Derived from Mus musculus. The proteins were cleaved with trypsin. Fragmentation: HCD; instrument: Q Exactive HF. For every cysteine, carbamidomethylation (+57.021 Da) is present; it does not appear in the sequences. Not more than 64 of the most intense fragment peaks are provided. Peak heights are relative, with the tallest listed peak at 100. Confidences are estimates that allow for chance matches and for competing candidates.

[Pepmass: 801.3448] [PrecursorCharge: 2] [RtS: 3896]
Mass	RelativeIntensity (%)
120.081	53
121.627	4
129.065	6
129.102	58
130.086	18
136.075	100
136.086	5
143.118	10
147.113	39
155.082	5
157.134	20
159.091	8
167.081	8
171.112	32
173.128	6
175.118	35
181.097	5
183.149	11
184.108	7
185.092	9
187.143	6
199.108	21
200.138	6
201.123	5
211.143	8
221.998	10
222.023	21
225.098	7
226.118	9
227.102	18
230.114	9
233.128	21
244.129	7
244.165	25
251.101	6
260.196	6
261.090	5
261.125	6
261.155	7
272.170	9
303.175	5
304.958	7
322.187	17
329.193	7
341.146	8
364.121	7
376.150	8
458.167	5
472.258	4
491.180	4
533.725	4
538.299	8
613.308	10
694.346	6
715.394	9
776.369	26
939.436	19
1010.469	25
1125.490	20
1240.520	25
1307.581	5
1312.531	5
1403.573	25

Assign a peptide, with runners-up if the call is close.
TPYDDAYYFYGAR [99%]

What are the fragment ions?
imm. F	120.08
int. GA	129.07
imm. Y	136.08
a2	171.11
y1	175.12
b2-H2O	181.10
b2	199.11
y3	303.18
int. PYD	376.15
y5	613.31
y6	776.37
y7	939.44
y8	1010.47
y9	1125.49
y10	1240.52
y11	1403.57

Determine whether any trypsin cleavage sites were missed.
None.

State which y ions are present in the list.
y1, y3, y5, y6, y7, y8, y9, y10 and y11.

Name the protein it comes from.
Centrosome and spindle pole associated protein 1 (Cspp1, B2RX88), residues 497 to 509.